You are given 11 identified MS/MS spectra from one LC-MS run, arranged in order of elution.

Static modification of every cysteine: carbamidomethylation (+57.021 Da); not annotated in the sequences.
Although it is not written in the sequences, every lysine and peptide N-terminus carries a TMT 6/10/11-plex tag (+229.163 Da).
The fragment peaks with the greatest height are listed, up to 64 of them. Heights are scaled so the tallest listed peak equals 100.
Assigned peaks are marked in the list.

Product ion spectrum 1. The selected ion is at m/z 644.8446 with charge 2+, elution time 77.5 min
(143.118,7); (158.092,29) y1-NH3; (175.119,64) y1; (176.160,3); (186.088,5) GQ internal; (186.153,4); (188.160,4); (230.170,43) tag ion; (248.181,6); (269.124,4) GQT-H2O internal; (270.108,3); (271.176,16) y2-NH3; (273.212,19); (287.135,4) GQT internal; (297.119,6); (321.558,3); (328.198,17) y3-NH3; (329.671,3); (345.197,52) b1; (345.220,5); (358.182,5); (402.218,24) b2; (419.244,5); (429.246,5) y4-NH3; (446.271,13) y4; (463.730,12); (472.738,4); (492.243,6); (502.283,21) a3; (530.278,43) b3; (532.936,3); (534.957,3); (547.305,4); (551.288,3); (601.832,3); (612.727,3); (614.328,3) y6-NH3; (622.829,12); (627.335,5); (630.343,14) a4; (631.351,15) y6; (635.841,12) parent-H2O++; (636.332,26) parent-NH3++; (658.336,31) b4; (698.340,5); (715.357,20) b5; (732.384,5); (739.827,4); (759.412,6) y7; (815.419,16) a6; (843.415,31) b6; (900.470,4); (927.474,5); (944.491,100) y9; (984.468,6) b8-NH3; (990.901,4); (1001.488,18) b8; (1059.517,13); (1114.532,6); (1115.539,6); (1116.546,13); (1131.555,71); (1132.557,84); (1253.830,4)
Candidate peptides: {"DGQQGQTGLR": "very strong, 99%"}
Calculated mass: 1287.6734 Da | Bond coverage: 8 of 9 | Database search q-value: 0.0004 | Neutral mass: 1287.675 Da

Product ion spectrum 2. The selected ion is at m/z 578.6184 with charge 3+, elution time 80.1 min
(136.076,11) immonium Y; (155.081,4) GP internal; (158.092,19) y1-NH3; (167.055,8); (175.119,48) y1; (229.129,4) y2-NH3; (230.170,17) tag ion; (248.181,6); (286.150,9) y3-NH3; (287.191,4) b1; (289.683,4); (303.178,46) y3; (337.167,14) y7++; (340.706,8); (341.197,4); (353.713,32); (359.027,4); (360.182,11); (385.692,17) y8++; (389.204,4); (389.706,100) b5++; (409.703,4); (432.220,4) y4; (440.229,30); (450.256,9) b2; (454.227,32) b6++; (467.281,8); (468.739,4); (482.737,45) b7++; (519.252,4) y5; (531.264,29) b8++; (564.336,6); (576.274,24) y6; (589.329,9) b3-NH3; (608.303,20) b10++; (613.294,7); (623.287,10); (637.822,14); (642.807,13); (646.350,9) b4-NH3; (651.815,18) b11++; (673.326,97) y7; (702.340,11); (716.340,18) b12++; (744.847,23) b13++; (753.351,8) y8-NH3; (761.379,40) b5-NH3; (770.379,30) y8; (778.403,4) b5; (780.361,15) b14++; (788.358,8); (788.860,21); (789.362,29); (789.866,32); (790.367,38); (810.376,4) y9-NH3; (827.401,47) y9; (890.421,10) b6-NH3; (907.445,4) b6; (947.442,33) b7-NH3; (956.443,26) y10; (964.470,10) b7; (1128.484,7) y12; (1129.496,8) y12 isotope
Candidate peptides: {"GYRGDEGPPGSEGAR": "very strong, 99%"}
Calculated mass: 1732.8332 Da | Bond coverage: 13 of 14 | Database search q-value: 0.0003 | Neutral mass: 1732.833 Da

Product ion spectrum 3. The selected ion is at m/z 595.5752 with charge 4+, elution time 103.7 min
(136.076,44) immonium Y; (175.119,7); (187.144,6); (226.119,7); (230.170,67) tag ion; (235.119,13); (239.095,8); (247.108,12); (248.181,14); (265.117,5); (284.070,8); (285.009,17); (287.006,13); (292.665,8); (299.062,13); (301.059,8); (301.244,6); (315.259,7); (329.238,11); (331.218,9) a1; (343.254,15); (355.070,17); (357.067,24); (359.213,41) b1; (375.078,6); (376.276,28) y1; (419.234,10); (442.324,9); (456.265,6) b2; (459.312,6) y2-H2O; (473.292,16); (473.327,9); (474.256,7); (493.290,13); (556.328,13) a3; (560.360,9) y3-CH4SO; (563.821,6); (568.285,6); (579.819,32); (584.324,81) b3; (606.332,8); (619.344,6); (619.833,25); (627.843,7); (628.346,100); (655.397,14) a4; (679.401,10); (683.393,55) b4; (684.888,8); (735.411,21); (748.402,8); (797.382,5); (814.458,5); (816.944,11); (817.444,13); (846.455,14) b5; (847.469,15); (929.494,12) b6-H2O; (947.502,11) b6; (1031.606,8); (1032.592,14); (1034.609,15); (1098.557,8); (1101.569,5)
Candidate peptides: {"EPQVYTLPPSREEM[Oxidation]TK": "strong, 90%"}
Calculated mass: 2378.2557 Da | Bond coverage: 7 of 15 | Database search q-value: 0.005 | Neutral mass: 2378.272 Da

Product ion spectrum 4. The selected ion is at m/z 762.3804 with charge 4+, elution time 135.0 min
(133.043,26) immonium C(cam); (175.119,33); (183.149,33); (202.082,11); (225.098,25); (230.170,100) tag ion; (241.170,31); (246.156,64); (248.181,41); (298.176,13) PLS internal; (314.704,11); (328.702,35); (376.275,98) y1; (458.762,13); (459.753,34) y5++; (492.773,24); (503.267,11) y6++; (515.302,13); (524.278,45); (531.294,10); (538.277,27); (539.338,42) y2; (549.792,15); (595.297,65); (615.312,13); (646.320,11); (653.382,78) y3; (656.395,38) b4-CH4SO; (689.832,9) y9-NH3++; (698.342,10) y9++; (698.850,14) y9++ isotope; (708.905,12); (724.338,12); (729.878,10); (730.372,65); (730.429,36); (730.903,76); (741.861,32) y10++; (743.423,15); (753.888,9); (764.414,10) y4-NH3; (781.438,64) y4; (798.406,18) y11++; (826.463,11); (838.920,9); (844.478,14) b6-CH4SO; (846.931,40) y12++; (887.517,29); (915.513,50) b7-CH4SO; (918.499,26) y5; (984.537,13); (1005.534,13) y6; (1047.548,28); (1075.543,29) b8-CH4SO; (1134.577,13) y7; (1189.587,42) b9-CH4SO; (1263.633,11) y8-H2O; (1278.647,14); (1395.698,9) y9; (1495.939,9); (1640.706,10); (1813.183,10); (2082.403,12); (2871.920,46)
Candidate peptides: {"VM[Oxidation]PFSTACNTPLSNFESHQNYK": "strong, 90%"}
Calculated mass: 3045.4730 Da | Bond coverage: 11 of 21 | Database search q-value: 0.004 | Neutral mass: 3045.492 Da

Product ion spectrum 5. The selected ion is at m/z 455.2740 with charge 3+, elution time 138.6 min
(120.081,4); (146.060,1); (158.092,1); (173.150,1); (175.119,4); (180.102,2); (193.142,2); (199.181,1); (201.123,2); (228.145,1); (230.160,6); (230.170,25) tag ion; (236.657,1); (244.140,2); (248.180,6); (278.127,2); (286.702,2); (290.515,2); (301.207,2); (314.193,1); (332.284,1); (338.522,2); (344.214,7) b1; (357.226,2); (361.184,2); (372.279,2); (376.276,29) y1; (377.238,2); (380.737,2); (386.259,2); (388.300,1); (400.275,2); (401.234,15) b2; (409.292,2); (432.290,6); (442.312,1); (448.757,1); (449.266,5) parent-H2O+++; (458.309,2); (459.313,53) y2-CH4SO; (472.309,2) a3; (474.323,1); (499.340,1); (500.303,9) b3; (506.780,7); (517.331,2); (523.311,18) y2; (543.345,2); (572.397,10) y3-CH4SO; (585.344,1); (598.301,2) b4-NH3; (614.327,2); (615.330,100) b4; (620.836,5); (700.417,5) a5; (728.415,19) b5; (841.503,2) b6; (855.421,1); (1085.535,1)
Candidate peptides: {"NGVDLLM[Oxidation]K": "very strong, 99%"}
Calculated mass: 1362.7947 Da | Bond coverage: 7 of 7 | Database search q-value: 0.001 | Neutral mass: 1362.800 Da

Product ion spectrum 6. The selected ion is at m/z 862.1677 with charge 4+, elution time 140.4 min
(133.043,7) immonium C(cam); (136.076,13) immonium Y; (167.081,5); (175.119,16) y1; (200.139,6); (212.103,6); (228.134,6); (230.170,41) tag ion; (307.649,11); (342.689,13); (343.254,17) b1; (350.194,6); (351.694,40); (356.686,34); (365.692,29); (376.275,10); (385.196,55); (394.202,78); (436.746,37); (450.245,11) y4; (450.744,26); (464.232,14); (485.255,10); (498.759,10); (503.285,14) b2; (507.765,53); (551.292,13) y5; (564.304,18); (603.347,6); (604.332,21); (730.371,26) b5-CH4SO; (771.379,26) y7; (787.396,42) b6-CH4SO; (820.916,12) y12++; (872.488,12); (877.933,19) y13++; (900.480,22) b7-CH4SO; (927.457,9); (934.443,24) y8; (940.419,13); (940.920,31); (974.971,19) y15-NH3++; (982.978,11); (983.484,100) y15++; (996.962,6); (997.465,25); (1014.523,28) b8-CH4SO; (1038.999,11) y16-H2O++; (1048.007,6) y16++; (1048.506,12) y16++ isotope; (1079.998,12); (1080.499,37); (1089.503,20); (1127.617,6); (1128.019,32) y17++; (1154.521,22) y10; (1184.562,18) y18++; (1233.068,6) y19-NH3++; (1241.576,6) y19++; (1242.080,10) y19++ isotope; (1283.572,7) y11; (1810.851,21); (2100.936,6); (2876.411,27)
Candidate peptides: {"LCM[Oxidation]GSGLNLCEPNNKEGYYGYTGAFR": "very strong, 99%"}
Calculated mass: 3444.6307 Da | Bond coverage: 16 of 25 | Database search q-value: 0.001 | Neutral mass: 3444.642 Da

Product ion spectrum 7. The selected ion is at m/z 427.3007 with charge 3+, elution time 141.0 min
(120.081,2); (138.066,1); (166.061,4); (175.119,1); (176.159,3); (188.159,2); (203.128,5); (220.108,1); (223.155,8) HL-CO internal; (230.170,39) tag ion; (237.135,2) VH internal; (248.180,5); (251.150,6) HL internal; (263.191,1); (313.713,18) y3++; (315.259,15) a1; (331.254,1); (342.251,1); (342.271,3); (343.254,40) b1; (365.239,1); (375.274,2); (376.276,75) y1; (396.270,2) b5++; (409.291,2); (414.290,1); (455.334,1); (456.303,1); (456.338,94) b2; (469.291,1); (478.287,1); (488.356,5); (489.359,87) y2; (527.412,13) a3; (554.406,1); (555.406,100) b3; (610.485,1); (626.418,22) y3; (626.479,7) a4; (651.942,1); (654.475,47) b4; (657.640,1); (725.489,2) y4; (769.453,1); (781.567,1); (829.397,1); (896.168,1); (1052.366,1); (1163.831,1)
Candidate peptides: {"ILVVHLK": "very strong, 99%"}
Calculated mass: 1278.8793 Da | Bond coverage: 6 of 6 | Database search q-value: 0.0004 | Neutral mass: 1278.880 Da

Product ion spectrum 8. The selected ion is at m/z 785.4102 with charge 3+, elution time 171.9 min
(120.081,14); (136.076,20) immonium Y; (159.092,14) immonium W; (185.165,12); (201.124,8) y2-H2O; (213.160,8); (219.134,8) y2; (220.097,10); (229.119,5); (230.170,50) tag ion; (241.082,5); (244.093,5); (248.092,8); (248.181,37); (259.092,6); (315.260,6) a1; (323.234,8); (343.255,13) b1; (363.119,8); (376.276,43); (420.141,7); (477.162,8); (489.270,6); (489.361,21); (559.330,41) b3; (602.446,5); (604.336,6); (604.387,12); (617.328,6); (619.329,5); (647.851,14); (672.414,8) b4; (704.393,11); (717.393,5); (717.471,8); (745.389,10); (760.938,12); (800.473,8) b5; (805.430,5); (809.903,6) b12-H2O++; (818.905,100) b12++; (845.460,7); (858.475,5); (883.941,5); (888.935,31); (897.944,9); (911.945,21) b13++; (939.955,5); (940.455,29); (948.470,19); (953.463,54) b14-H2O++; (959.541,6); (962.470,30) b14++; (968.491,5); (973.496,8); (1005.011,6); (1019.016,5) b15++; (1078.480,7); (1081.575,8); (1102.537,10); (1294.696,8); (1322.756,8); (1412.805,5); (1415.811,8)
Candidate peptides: {"LTDIQYGREESDWTIVLS": "very strong, 99%"}
Calculated mass: 2353.2004 Da | Bond coverage: 9 of 17 | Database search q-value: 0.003 | Neutral mass: 2353.209 Da

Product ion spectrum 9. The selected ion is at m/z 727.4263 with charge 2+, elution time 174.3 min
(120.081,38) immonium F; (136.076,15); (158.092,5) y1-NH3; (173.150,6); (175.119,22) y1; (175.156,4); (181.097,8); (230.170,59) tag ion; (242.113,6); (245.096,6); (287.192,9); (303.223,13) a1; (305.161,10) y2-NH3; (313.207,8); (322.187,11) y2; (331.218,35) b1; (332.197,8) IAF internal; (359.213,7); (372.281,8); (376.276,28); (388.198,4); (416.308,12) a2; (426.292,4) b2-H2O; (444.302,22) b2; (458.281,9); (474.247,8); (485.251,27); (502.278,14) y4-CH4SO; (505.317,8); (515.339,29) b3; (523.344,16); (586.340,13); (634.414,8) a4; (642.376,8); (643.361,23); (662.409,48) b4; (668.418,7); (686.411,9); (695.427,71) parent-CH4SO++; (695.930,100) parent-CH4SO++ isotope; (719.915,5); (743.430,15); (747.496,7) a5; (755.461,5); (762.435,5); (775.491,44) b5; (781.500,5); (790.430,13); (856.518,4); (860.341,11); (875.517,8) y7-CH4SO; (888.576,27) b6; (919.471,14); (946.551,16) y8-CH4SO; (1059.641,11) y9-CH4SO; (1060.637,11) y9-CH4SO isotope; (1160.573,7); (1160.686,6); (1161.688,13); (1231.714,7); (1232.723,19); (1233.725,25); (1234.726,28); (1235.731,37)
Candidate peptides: {"TIAFLLPM[Oxidation]FR": "very strong, 99%"}
Calculated mass: 1452.8366 Da | Bond coverage: 8 of 9 | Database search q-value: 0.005 | Neutral mass: 1452.838 Da

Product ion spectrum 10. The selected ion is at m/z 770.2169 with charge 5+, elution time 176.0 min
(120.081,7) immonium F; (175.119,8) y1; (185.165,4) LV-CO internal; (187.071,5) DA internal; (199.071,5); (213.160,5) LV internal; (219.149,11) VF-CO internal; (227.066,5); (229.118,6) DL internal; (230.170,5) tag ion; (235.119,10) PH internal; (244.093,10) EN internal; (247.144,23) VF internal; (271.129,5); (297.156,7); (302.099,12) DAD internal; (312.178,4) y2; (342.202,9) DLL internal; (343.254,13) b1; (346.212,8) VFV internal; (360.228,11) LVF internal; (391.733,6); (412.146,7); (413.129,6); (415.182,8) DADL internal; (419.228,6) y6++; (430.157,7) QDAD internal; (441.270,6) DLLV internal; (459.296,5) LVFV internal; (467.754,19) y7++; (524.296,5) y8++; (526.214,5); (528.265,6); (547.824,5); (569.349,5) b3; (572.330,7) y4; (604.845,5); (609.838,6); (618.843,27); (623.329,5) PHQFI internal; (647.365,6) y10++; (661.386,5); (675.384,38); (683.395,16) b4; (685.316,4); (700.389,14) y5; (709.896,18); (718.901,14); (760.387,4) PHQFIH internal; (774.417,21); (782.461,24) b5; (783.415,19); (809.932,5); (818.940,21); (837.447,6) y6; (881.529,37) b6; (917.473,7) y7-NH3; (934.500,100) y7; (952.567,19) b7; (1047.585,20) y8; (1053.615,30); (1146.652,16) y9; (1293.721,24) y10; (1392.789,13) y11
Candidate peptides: {"LPENVVAM[Oxidation]SNLSEAVQDADLLVFVIPHQFIHR": "very strong, 99%"}
Calculated mass: 3846.0341 Da | Bond coverage: 16 of 31 | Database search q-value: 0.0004 | Neutral mass: 3846.048 Da

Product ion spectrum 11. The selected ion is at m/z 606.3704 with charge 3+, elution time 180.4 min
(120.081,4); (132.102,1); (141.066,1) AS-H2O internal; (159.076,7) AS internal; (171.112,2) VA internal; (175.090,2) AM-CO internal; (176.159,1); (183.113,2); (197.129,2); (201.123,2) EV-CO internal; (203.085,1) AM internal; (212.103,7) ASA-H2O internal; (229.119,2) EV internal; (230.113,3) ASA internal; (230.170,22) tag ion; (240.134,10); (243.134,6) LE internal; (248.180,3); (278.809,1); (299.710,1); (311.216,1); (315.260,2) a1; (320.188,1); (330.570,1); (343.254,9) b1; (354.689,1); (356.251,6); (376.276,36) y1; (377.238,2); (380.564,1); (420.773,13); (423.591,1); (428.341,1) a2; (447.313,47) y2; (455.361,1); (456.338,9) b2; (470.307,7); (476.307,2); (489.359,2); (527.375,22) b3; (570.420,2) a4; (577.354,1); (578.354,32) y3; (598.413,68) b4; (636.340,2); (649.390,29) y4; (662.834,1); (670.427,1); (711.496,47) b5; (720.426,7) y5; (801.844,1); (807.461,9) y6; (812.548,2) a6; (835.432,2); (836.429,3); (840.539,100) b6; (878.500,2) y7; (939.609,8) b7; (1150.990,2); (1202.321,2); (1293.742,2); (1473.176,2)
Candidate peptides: {"LLAALEVASAAMAK": "very strong, 99%"}
Calculated mass: 1816.0898 Da | Bond coverage: 13 of 13 | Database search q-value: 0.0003 | Neutral mass: 1816.089 Da

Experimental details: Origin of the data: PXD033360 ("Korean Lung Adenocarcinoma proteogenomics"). Organism of origin: Homo sapiens. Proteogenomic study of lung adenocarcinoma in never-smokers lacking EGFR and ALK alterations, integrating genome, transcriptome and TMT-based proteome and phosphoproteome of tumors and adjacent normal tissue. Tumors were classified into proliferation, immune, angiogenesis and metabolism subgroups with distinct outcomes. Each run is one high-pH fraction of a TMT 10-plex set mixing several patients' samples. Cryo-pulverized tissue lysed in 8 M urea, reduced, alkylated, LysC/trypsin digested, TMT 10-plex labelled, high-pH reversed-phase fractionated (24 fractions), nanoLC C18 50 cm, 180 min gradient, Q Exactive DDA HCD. Proteins were cut into peptides with trypsin. MS instrument: Q Exactive | fragmentation: HCD.